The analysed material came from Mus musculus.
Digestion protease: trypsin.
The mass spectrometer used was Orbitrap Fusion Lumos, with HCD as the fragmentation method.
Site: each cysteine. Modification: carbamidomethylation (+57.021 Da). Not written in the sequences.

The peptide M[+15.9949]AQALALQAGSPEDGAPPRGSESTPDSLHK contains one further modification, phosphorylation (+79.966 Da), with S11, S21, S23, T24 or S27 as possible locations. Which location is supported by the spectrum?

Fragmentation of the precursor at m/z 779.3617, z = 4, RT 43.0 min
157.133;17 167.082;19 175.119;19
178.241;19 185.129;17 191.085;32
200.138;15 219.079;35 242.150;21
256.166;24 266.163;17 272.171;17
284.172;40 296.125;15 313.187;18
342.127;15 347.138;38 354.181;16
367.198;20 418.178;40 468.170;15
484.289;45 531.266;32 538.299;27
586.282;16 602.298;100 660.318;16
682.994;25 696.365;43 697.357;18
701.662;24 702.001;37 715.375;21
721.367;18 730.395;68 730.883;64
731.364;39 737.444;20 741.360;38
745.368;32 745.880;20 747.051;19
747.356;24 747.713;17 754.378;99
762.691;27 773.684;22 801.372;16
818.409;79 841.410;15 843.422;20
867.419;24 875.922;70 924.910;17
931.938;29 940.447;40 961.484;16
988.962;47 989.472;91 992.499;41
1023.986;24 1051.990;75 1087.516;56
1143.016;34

S11 bears the modification, and the peptide is M[+15.9949]AQALALQAGS[+79.9663]PEDGAPPRGSESTPDSLHK. Judged by y14^2 at 754.378, y16^2 at 818.409 and y17^2 at 875.922, the fit is to S11 and not to S21. S11 fits y14^2 at 754.378, y16^2 at 818.409 and y17^2 at 875.922; the alternative, S23, fails to. For y14^2 at 754.378, y16^2 at 818.409 and y17^2 at 875.922, S11 gives a match and placement on T24 gives none.

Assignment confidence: 99%
Explained peaks:
* 157.133 = AL-CO internal
* 185.129 = AL internal
* 191.085 = a2
* 219.079 = b2
* 242.150 = LQ internal
* 256.166 = ALA internal
* 266.163 = y2-H2O
* 284.172 = y2
* 313.187 = QAL internal
* 342.127 = PED internal
* 347.138 = b3
* 418.178 = b4
* 484.289 = y4
* 531.266 = b5
* 538.299 = b6-CH4SO
* 602.298 = b6
* 696.365 = y6
* 715.375 = b7
* 745.368 = y14-H2O^2
* 754.378 = y14^2
* 818.409 = y16^2
* 867.419 = y8-NH3
* 875.922 = y17^2
* 931.938 = y18-NH3^2
* 940.447 = y18^2
* 988.962 = y19^2
* 989.472 = y19^2+i
* 1051.990 = y21-H3PO4^2
* 1087.516 = y22-H3PO4^2